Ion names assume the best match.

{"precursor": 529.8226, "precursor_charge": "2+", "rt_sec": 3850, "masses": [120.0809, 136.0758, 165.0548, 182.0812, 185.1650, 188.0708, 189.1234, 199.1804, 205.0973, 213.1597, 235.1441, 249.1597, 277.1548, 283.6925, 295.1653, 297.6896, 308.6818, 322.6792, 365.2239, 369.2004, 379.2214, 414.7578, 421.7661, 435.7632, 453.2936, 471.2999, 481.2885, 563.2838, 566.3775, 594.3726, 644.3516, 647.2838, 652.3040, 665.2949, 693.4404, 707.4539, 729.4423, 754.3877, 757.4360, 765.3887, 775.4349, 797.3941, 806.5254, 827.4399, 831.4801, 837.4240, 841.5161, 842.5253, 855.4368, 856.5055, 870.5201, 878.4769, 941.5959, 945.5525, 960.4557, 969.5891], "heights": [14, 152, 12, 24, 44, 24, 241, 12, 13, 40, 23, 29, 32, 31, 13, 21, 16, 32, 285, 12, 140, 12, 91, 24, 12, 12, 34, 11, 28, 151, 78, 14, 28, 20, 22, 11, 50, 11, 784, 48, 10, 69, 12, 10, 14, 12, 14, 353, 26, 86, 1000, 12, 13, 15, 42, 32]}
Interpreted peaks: 189.12 y2; 945.55 y8; 481.29 b4; 594.37 b5; 297.69 b5²⁺; 757.44 b6; 379.22 b6²⁺; 870.52 b7; 435.76 b7²⁺; 969.59 b8; 831.48 y7-NH3; 453.29 a4; 566.38 a5; 729.44 a6; 842.53 a7; 941.60 a8; 185.17 internal-IV-CO; 213.16 internal-IV; 249.16 internal-IY-CO; 277.15 internal-IY; 644.35 internal-PRNIY; 136.08 Y immonium
Best match: LPRNIYIVA (confidence 0.99)
Chemical formula: C50H83N13O12
Calculated mass: 1057.6284 Da
Precursor error: +2.1 ppm
Share of listed intensity explained: 75%
Cleavages seen: 6 of 8
Protein match: Tetraspanin-14 (TSPAN14, Q8NG11)
Location: 229-237
Organism: Homo sapiens
Likely interfering peptide: VYSRTFTW (2+, m/z 530.27): 205.10 y1; 754.39 b6; 797.39 y6; 855.44 b7; 960.46 y7

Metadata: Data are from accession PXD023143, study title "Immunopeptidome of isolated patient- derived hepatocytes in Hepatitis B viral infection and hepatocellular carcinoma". Species of origin: Homo sapiens. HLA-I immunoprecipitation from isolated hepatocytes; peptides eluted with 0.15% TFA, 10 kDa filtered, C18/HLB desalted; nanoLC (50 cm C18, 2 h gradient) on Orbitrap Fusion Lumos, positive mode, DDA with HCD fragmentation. The sample: extract: HLA-I bound peptides (immunoprecipitation). Note that the peptides were measured with no protease digestion. Fragment spectra were generated by HCD and measured on Orbitrap Fusion Lumos.